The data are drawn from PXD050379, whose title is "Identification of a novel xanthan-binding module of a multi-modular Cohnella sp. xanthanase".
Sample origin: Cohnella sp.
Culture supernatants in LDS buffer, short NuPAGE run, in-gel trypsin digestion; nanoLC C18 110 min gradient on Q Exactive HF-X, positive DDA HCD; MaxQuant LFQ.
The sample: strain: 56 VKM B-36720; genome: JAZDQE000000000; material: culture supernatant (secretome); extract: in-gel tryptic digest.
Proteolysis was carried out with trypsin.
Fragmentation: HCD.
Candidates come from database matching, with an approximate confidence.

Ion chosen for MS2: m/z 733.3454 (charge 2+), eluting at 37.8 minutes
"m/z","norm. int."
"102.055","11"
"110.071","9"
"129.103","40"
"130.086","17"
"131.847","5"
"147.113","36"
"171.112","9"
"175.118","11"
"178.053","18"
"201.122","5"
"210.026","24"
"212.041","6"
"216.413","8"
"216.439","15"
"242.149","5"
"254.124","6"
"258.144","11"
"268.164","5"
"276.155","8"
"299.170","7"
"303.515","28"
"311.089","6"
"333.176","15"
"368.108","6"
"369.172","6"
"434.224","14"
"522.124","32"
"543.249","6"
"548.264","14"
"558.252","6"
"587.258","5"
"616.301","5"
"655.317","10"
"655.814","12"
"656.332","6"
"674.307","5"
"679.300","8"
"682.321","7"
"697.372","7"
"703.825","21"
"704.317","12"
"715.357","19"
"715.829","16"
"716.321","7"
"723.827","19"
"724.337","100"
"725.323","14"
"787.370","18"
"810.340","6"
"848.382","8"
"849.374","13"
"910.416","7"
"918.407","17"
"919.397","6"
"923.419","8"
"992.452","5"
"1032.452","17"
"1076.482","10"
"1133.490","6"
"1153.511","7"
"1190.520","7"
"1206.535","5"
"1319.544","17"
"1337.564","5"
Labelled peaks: {"147.113": "y(1)", "276.155": "y(2)", "333.176": "y(3)", "434.224": "y(4)", "548.264": "y(5)", "679.300": "y(6)", "810.340": "y(7)", "923.419": "y(8)", "1153.511": "y(10)", "655.317": "y(11)²⁺", "543.249": "b(4)", "656.332": "b(5)", "787.370": "b(6)", "918.407": "b(7)", "1032.452": "b(8)", "1133.490": "b(9)", "1190.520": "b(10)", "1319.544": "b(11)", "129.103": "y(1)-H2O", "130.086": "y(1)-NH3", "258.144": "y(2)-H2O", "558.252": "b(9)-H2O²⁺", "587.258": "b(10)-NH3²⁺", "724.337": "prec-H2O²⁺", "102.055": "immonium E", "655.814": "y(11)²⁺ M+1"}
Candidate sequences: {"[Acetyl]-NRTELMMNTGEK": "80%"}
Neutral mass: 1464.676 Da